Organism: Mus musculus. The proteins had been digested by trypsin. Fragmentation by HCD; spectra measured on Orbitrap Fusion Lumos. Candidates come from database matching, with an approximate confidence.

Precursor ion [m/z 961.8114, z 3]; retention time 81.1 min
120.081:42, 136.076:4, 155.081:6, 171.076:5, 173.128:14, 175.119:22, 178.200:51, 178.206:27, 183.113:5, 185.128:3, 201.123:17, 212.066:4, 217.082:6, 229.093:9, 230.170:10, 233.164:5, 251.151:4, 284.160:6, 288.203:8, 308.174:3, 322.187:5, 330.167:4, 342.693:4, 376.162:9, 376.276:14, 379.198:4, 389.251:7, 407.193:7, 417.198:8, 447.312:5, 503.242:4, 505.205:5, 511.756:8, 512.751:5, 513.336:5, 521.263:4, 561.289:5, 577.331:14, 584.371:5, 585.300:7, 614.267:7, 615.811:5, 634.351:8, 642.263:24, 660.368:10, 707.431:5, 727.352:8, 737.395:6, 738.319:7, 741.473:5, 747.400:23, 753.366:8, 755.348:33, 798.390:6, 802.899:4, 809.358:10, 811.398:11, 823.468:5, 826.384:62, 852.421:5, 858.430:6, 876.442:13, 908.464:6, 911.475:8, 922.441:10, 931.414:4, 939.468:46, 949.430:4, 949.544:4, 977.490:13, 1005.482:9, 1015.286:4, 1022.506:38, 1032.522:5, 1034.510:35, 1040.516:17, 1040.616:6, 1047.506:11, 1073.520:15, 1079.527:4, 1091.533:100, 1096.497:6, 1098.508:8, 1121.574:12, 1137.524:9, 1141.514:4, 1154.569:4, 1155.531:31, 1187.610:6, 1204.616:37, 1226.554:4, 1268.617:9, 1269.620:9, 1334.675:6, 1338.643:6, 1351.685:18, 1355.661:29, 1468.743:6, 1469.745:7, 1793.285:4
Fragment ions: 175.119 (y1 +R), 288.203 (y2 +L), 389.251 (y3 +T), 577.331 (y5 +ST), 811.398 (y7 +SM[Oxidation]), 1098.508 (y10 +GTE), 1155.531 (y11 +G), 1268.617 (y12 +I), 229.093 (b2 +NN), 376.162 (b3 +F), 505.205 (b4 +E), 642.263 (b5 +H), 755.348 (b6 +L), 826.384 (b7 +A), 939.468 (b8 +I), 1040.516 (b9 +T), 1355.661 (b12 +VTD), 1468.743 (b13 +L), 660.368 (y6-CH4SO), 747.400 (y7-CH4SO), 876.442 (y8-CH4SO), 977.490 (y9-CH4SO), 1034.510 (y10-CH4SO), 1091.533 (y11-CH4SO), 1137.524 (y11-H2O), 1204.616 (y12-CH4SO), 1351.685 (y13-CH4SO), 212.066 (b2-NH3), 738.319 (b6-NH3), 809.358 (b7-NH3), 1022.506 (b9-H2O), 511.756 (b9-H2O²⁺), 561.289 (b10-H2O²⁺), 1338.643 (b12-NH3), 614.267 (a5), 727.352 (a6), 798.390 (a7), 911.475 (a8), 173.128 (internal TV-CO), 183.113 (internal TV-H2O), 185.128 (internal LA), 201.123 (internal TV), 217.082 (internal TD), 251.151 (internal HL), 322.187 (internal HLA), 330.167 (internal TDL), 417.198 (internal TVTD), 120.081 (imm F), 1269.620 (y12+i), 1469.745 (b13+i)
Peptide call: NNFEHLAITVTDLFIGGTESM[Oxidation]STTLR
Match probability: 0.99
Modified residues: oxidation on M21
Molecular formula: C125H199N33O43S
Calculated monoisotopic mass: 2882.4120 Da
Precursor error: +0.1 ppm
Share of listed intensity explained: 70%
Protein match: Cytochrome P450 2C54 (Cyp2c54, Q6XVG2)
Residues: 282-307
Observed mass: 2882.412 Da
Stretches of unproven order: V10-D12, G17-E19, S20-M21, S22-T23